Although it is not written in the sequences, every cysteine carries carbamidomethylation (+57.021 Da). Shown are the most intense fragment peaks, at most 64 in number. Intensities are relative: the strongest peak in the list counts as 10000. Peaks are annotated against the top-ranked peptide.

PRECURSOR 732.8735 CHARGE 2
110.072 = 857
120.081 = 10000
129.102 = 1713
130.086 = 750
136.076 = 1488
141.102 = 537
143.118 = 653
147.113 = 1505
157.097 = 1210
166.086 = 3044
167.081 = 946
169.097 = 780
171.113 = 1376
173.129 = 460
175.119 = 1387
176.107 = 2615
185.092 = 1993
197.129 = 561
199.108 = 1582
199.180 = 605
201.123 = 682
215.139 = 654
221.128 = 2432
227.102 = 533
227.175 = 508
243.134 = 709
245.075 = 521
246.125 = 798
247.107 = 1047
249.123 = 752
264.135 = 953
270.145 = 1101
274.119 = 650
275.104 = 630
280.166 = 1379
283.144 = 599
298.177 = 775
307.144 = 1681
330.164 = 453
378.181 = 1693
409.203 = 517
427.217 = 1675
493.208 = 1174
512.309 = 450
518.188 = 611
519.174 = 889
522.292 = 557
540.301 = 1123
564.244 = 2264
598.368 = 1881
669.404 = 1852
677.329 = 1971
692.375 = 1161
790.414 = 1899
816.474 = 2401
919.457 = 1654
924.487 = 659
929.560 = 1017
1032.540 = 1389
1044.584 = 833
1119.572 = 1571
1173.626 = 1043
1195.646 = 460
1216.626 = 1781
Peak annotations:
mz,ion
147.113,y1 +K
307.144,y2 +C
378.181,y3 +A
493.208,y4 +D
564.244,y5 +A
677.329,y6 +I
790.414,y7 +L
919.457,y8 +E
1032.540,y9 +L
1119.572,y10 +S
1216.626,y11 +P
249.123,b2 +FT
129.102,y1-H2O
130.086,y1-NH3
330.164,y6-H2O++
221.128,a2
280.166,internal PSL-H2O
298.177,internal PSL
427.217,internal PSLE
540.301,internal PSLEL
120.081,imm(F)
Shortlist: {"FTPSLELIADACK": "99%"}
Formula: C65H105N15O21S | Error: -0.4 ppm | Share of listed intensity explained: 47% | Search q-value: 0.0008 | Precursor neutral mass: 1463.732 Da | Order not shown by the fragments: F1-T2

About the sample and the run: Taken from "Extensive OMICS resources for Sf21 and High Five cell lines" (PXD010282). Species listed for the study: Spodoptera frugiperda and Trichoplusia ni. Recorded for this sample: strain: Sf21; material: cells; extract: tryptic peptides, high pH reversed-phase prefractionated; method: MaxQuant Andromeda peak list, HCD FTMS. Proteins were proteolysed with trypsin. Where isotope peaks gave a fragment's charge, it was converted to its singly charged m/z.